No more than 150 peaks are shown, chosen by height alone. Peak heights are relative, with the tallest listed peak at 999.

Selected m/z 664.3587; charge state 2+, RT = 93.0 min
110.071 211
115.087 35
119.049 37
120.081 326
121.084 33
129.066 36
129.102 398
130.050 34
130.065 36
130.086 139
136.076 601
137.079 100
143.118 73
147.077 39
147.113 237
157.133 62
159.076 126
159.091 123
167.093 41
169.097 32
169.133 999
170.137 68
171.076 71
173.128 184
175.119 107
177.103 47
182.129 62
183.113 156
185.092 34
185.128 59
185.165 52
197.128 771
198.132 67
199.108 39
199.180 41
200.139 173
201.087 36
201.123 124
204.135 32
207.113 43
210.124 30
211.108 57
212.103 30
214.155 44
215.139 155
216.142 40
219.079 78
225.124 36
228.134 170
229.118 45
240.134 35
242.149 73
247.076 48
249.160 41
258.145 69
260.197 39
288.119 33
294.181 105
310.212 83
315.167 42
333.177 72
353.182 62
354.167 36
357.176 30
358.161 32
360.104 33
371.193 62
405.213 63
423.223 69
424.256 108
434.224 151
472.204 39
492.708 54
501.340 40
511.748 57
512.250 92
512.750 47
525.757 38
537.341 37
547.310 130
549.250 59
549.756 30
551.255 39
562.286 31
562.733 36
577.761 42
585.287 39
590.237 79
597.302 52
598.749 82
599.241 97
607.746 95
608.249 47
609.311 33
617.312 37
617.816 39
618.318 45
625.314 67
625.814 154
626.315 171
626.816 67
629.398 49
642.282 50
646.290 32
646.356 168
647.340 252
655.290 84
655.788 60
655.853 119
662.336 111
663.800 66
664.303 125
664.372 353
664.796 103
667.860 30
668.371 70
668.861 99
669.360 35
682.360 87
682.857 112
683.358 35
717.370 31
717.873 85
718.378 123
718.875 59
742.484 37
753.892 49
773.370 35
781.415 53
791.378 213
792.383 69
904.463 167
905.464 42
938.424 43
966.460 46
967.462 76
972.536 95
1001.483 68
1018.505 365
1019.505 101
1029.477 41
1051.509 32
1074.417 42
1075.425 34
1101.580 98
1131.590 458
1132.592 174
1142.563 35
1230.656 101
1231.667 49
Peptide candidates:
  PVINIEDLTE(cam)K - 90%
Elemental formula: C58H98N14O21 | Precursor mass error: -0.2 ppm | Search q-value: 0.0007 | From protein: Guanine nucleotide-binding protein G(T) subunit gamma-T1 (GNGT1, P02698) | Taxon: Bos taurus | Observed mass: 1326.703 Da
Assignments:
y1	147.11
y2	333.18
y3	434.22
y4	547.31
y5	662.34
y6	791.38
y7	904.46
y8	1018.51
y9	1131.59
y10	1230.66
b2	197.13
b3	310.21
b4	424.26
b5	537.34
b7	781.42
y1-H2O	129.10
y1-NH3	130.09
y2-H2O	315.17
y6-H2O	773.37
y8-NH3	1001.48
a2	169.13
NIE internal	357.18
IED internal	358.16
NIED internal	472.20
a2 isotope	170.14
b2 isotope	198.13
y6 isotope	792.38
y7 isotope	905.46
y8 isotope	1019.51
y9 isotope	1132.59
y10 isotope	1231.67

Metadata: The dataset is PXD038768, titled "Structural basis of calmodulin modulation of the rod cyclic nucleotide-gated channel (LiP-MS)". The sample was prepared from Bos taurus. Conditions of this sample: material: rod outer segment membranes. Enzyme used for proteolysis: trypsin. The spectra come from Orbitrap Exploris 480, and fragmentation was by HCD.